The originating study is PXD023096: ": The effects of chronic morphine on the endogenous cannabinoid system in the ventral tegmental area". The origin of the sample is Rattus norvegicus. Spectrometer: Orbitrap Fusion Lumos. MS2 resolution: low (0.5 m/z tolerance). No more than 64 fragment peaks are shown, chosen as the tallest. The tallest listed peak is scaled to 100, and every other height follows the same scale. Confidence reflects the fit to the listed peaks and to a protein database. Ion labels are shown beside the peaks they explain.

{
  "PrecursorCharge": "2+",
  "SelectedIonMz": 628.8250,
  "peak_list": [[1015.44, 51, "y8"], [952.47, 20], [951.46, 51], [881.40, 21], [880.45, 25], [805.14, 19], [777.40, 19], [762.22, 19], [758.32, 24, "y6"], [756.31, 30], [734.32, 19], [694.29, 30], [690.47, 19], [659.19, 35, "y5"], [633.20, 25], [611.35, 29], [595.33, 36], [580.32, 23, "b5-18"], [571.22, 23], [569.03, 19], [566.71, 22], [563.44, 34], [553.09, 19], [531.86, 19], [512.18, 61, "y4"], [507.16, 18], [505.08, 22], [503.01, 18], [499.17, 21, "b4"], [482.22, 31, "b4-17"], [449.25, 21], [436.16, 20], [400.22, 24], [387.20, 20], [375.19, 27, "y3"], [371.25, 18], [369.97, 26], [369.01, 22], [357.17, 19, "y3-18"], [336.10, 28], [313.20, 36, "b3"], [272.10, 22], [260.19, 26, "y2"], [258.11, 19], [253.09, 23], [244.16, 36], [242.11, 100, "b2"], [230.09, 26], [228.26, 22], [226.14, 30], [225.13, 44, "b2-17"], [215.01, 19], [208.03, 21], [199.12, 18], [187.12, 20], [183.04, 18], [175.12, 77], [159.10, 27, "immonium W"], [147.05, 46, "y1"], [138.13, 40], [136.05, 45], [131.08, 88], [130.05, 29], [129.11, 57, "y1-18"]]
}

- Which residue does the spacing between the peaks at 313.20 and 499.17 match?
  Difference 185.97, in line with tryptophan (W) (residue mass 186.08).

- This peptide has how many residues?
  A total of 10 residues.

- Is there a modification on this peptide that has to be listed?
  Yep: oxidation on M6.

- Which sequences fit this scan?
  #1 LQAWVM[+15.9949]HDIK | secure

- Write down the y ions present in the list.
  y1, y2, y3, y4, y5, y6 and y8.